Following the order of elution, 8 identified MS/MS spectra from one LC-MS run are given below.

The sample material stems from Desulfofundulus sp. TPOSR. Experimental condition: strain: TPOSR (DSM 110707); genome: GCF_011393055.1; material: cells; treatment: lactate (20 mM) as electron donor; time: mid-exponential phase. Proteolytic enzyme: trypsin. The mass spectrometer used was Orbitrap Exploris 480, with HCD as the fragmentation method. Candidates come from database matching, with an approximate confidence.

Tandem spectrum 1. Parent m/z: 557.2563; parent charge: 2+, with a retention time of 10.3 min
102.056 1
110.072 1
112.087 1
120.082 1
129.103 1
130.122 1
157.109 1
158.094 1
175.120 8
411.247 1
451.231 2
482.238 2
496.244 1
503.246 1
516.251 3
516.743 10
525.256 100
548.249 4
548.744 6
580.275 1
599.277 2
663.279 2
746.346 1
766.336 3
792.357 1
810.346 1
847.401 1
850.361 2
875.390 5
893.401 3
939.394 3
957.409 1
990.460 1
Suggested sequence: RTM[Oxidation]EEFER
Estimated probability: 99%
Marked peaks:
102.056 1 immonium E
110.072 1 unknown
112.087 1 immonium R-NH3
120.082 1 immonium F
129.103 1 unknown
130.122 1 unknown
157.109 1 y1-H2O
158.094 1 y1-NH3
175.120 8 y1
411.247 1 unknown
451.231 2 y3
482.238 2 unknown
496.244 1 unknown
503.246 1 unknown
516.251 3 unknown
516.743 10 unknown
525.256 100 parent-CH4SO 2+
548.249 4 parent-H2O 2+
548.744 6 parent-NH3 2+
580.275 1 y4
599.277 2 b5-CH4SO
663.279 2 b5
746.346 1 b6-CH4SO
766.336 3 unknown
792.357 1 y6-CH4SO
810.346 1 b6
847.401 1 unknown
850.361 2 unknown
875.390 5 b7-CH4SO
893.401 3 y7-CH4SO
939.394 3 b7
957.409 1 y7
990.460 1 unknown

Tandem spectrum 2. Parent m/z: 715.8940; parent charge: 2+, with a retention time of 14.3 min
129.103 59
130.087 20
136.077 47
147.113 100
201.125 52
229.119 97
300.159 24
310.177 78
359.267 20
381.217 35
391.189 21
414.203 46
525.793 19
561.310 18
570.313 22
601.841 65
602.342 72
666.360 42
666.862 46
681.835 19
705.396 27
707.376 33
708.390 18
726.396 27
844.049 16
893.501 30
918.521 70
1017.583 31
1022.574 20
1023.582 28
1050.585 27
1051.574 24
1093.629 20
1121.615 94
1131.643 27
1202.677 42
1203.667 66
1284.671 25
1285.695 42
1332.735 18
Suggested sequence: VEANVGRPQVAYK
Estimated probability: 99%
Marked peaks:
129.103 59 y1-H2O
130.087 20 y1-NH3
136.077 47 immonium Y
147.113 100 y1
201.125 52 a2
229.119 97 b2
300.159 24 b3
310.177 78 y2
359.267 20 unknown
381.217 35 y3
391.189 21 unknown
414.203 46 b4
525.793 19 b10 2+
561.310 18 b11 2+
570.313 22 unknown
601.841 65 y11 2+
602.342 72 y11 2+ isotope
666.360 42 y12 2+
666.862 46 y12 2+ isotope
681.835 19 unknown
705.396 27 y6
707.376 33 parent-NH3 2+
708.390 18 b7-H2O
726.396 27 b7
844.049 16 unknown
893.501 30 unknown
918.521 70 y8
1017.583 31 y9
1022.574 20 unknown
1023.582 28 unknown
1050.585 27 b10
1051.574 24 unknown
1093.629 20 unknown
1121.615 94 b11
1131.643 27 y10
1202.677 42 y11
1203.667 66 unknown
1284.671 25 b12
1285.695 42 unknown
1332.735 18 unknown

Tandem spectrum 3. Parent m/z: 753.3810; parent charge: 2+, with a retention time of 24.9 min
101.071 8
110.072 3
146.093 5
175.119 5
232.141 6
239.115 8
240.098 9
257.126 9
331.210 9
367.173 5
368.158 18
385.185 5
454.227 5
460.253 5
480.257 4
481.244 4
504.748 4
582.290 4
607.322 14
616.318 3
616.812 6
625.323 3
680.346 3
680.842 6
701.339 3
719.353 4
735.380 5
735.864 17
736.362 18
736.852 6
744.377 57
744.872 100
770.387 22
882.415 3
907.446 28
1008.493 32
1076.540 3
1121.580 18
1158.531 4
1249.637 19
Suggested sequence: QQQLTHYFEVGR
Estimated probability: 99%
Marked peaks:
101.071 8 a1
110.072 3 immonium H
146.093 5 unknown
175.119 5 y1
232.141 6 y2
239.115 8 b2-H2O
240.098 9 b2-NH3
257.126 9 b2
331.210 9 y3
367.173 5 b3-H2O
368.158 18 b3-NH3
385.185 5 b3
454.227 5 y7 2+
460.253 5 y4
480.257 4 b4-H2O
481.244 4 b4-NH3
504.748 4 y8 2+
582.290 4 b5-NH3
607.322 14 y5
616.318 3 y10-H2O 2+
616.812 6 y10-NH3 2+
625.323 3 y10 2+
680.346 3 y11-H2O 2+
680.842 6 y11-NH3 2+
701.339 3 unknown
719.353 4 b6-NH3
735.380 5 unknown
735.864 17 unknown
736.362 18 unknown
736.852 6 unknown
744.377 57 parent-H2O 2+
744.872 100 parent-NH3 2+
770.387 22 y6
882.415 3 b7-NH3
907.446 28 y7
1008.493 32 y8
1076.540 3 unknown
1121.580 18 y9
1158.531 4 b9-NH3
1249.637 19 y10

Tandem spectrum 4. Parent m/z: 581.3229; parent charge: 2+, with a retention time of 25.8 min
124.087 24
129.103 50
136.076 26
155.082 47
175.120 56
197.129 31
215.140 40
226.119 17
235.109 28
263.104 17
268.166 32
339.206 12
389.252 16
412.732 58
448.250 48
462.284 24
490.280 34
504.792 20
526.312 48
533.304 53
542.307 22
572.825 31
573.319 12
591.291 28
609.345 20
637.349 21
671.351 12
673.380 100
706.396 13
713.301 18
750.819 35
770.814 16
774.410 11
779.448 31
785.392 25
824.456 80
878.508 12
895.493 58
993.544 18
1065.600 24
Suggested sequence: APDVGLATVYR
Estimated probability: 90%
Marked peaks:
124.087 24 unknown
129.103 50 unknown
136.076 26 immonium Y
155.082 47 unknown
175.120 56 y1
197.129 31 unknown
215.140 40 unknown
226.119 17 unknown
235.109 28 unknown
263.104 17 unknown
268.166 32 unknown
339.206 12 unknown
389.252 16 unknown
412.732 58 unknown
448.250 48 unknown
462.284 24 unknown
490.280 34 unknown
504.792 20 unknown
526.312 48 unknown
533.304 53 unknown
542.307 22 unknown
572.825 31 unknown
573.319 12 unknown
591.291 28 unknown
609.345 20 y5
637.349 21 unknown
671.351 12 unknown
673.380 100 unknown
706.396 13 unknown
713.301 18 unknown
750.819 35 unknown
770.814 16 unknown
774.410 11 unknown
779.448 31 y7
785.392 25 unknown
824.456 80 b9
878.508 12 y8
895.493 58 unknown
993.544 18 y9
1065.600 24 unknown

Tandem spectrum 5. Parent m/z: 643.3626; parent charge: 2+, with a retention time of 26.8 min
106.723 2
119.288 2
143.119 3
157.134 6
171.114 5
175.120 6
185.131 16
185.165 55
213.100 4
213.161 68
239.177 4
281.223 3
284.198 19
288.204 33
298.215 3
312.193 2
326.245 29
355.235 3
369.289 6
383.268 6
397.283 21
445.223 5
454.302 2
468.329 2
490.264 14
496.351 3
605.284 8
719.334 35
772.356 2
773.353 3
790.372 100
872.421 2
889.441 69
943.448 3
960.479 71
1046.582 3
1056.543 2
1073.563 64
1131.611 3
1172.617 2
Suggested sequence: LVLAVANDSDIR
Estimated probability: 99%
Marked peaks:
106.723 2 unknown
119.288 2 unknown
143.119 3 int AV-CO
157.134 6 int LA-CO
171.114 5 int AV
175.120 6 y1
185.131 16 int LA
185.165 55 a2
213.100 4 unknown
213.161 68 b2
239.177 4 unknown
281.223 3 unknown
284.198 19 int VLA
288.204 33 y2
298.215 3 unknown
312.193 2 unknown
326.245 29 b3
355.235 3 int LAVA
369.289 6 a4
383.268 6 int VLAV
397.283 21 b4
445.223 5 y8 2+
454.302 2 unknown
468.329 2 unknown
490.264 14 y4
496.351 3 b5
605.284 8 unknown
719.334 35 y6
772.356 2 y7-H2O
773.353 3 y7-NH3
790.372 100 y7
872.421 2 y8-NH3
889.441 69 y8
943.448 3 y9-NH3
960.479 71 y9
1046.582 3 unknown
1056.543 2 y10-NH3
1073.563 64 y10
1131.611 3 unknown
1172.617 2 unknown

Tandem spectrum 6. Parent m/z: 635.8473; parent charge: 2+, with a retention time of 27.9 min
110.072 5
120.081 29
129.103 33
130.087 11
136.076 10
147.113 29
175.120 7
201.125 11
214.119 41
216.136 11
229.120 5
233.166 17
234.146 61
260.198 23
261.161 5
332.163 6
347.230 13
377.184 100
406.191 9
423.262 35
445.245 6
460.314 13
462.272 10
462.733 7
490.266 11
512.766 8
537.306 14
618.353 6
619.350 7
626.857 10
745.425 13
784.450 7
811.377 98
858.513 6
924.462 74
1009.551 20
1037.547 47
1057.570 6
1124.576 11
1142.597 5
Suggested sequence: GRYTFADIISK
Estimated probability: 99%
Marked peaks:
110.072 5 unknown
120.081 29 immonium F
129.103 33 y1-H2O
130.087 11 y1-NH3
136.076 10 immonium Y
147.113 29 y1
175.120 7 unknown
201.125 11 int IS
214.119 41 unknown
216.136 11 y2-H2O
229.120 5 int DI
233.166 17 unknown
234.146 61 y2
260.198 23 unknown
261.161 5 unknown
332.163 6 unknown
347.230 13 y3
377.184 100 unknown
406.191 9 b7 2+
423.262 35 unknown
445.245 6 unknown
460.314 13 y4
462.272 10 unknown
462.733 7 b8 2+
490.266 11 unknown
512.766 8 unknown
537.306 14 unknown
618.353 6 unknown
619.350 7 unknown
626.857 10 unknown
745.425 13 unknown
784.450 7 unknown
811.377 98 b7
858.513 6 unknown
924.462 74 b8
1009.551 20 a9
1037.547 47 b9
1057.570 6 y9
1124.576 11 b10
1142.597 5 unknown

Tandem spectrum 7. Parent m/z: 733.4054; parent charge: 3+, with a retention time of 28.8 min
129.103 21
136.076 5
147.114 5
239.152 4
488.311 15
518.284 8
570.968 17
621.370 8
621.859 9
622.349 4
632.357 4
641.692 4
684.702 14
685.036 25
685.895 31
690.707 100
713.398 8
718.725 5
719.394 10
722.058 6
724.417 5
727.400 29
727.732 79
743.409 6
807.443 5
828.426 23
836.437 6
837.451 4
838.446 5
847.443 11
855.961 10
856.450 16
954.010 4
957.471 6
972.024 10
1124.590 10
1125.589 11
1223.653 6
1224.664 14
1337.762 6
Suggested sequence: VRNLTEDEVNRLRDVIEK
Estimated probability: 90%
Marked peaks:
129.103 21 y1-H2O
136.076 5 unknown
147.114 5 y1
239.152 4 b2-NH3
488.311 15 y4
518.284 8 unknown
570.968 17 unknown
621.370 8 y10 2+
621.859 9 unknown
622.349 4 unknown
632.357 4 unknown
641.692 4 unknown
684.702 14 unknown
685.036 25 unknown
685.895 31 y11 2+
690.707 100 unknown
713.398 8 b6
718.725 5 unknown
719.394 10 unknown
722.058 6 unknown
724.417 5 unknown
727.400 29 parent-H2O 3+
727.732 79 parent-NH3 3+
743.409 6 y12 2+
807.443 5 unknown
828.426 23 b7
836.437 6 unknown
837.451 4 unknown
838.446 5 unknown
847.443 11 b14-NH3 2+
855.961 10 b14 2+
856.450 16 unknown
954.010 4 unknown
957.471 6 b8
972.024 10 y16 2+
1124.590 10 unknown
1125.589 11 unknown
1223.653 6 unknown
1224.664 14 unknown
1337.762 6 unknown

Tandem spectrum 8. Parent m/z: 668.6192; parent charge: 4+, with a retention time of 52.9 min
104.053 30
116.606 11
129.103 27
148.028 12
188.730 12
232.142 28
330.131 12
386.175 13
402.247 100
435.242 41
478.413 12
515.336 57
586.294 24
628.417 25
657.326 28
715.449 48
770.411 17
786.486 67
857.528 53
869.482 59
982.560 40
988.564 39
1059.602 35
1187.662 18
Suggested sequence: LVKEGEAAALVSAGSTGAAMAASLLGLGR
Estimated probability: 90%
Marked peaks:
104.053 30 immonium M
116.606 11 unknown
129.103 27 unknown
148.028 12 unknown
188.730 12 unknown
232.142 28 y2
330.131 12 unknown
386.175 13 unknown
402.247 100 y4
435.242 41 b9 2+
478.413 12 unknown
515.336 57 y5
586.294 24 unknown
628.417 25 y6
657.326 28 unknown
715.449 48 y7
770.411 17 unknown
786.486 67 y8
857.528 53 y9
869.482 59 b9
982.560 40 b10
988.564 39 y10
1059.602 35 y11
1187.662 18 y13